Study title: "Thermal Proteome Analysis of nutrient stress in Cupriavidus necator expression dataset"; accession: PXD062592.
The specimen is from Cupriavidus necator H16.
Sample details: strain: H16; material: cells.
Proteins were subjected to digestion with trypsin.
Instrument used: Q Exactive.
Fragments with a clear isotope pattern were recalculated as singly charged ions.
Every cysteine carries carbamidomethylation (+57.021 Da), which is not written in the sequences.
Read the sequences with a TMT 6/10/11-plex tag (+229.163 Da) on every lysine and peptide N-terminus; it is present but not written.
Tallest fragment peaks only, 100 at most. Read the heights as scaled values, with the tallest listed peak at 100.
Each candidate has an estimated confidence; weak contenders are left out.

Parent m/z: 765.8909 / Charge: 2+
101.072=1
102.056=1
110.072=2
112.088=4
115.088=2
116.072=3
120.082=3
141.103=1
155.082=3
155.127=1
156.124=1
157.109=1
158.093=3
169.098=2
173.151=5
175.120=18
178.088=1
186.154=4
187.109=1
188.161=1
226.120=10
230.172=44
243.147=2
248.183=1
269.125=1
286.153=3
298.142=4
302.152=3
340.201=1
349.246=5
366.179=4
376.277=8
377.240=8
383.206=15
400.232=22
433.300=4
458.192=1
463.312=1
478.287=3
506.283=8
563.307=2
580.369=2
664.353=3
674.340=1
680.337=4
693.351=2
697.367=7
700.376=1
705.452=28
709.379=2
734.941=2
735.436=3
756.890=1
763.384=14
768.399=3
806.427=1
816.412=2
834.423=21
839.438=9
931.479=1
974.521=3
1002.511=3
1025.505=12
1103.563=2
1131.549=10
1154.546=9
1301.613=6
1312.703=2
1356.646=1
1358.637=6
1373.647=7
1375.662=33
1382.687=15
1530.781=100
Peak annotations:
y1 +R	175.12
y3 +PQ	400.23
y6 +PAE	697.37
y7 +A	768.40
y8 +A	839.44
y10 +GE	1025.51
y11 +E	1154.55
b1 +F	377.24
b2 +E	506.28
b3 +G	563.31
b5 +EA	763.38
b6 +A	834.42
b7 +P	931.48
b8 +A	1002.51
b9 +E	1131.55
y1-H2O	157.11
y1-NH3	158.09
y2-NH3	286.15
y3-NH3	383.21
y6-NH3	680.34
b4-H2O	674.34
b6-H2O	816.41
a1	349.25
a2	478.29
a6	806.43
a8	974.52
a9	1103.56
precursor-H2O++	756.89
precursor	1530.78
internal PAE	298.14
imm Q	101.07
imm E	102.06
imm R-NH3	112.09
imm F	120.08
tag ion	230.17
Best match: FEGEAAPAEPQR [confident]
Elemental formula: C64[13C]4H104N17[15N]O22 | Theoretical neutral mass: 1529.7677 Da | Error: -0.3 ppm | Explained intensity: 66% | From protein: Dihydrolipoyl dehydrogenase (pdhL, Q0KBV8) | Position in protein: 374-385 | Taxon: Cupriavidus necator | Neutral mass: 1529.767 Da | Stretches of unproven order: P10-Q11